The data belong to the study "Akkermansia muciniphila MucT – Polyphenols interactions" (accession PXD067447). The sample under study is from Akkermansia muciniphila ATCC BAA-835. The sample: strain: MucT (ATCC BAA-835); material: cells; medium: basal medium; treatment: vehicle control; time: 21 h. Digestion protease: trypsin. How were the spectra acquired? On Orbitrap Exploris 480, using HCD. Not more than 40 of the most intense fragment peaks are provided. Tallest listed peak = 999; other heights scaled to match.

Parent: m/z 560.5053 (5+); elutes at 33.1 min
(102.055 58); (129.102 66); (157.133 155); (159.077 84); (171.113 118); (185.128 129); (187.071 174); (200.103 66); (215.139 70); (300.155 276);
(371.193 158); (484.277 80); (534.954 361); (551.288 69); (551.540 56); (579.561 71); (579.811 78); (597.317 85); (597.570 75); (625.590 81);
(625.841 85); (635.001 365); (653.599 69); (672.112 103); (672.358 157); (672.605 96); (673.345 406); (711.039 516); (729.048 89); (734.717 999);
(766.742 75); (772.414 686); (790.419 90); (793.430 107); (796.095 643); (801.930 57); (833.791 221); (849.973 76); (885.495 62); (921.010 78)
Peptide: IGELALALDGKDGRGWRDTAIQSLSR
Match probability: 90%
PTMs: none; Elemental formula: C120H200N38O39; Calculated mass: 2797.4835 Da; Precursor error: +2.4 ppm; Explained intensity: 75%; Cleavages seen: 9 of 25; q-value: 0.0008; Order not shown by the fragments: I1-G2, G10-D12, G13-R26
Peak annotations:
  102.055 imm. E
  157.133 internal LA-CO
  159.077 internal GE-CO
  171.113 b2
  185.128 internal LA
  187.071 internal GE
  300.155 b3
  371.193 internal GELA
  484.277 b5
  534.954 y14³⁺
  635.001 y17³⁺
  673.345 y18³⁺
  711.039 y19³⁺
  734.717 y20³⁺
  772.414 y21³⁺
  796.095 y22³⁺
  801.930 y14²⁺
  833.791 y23³⁺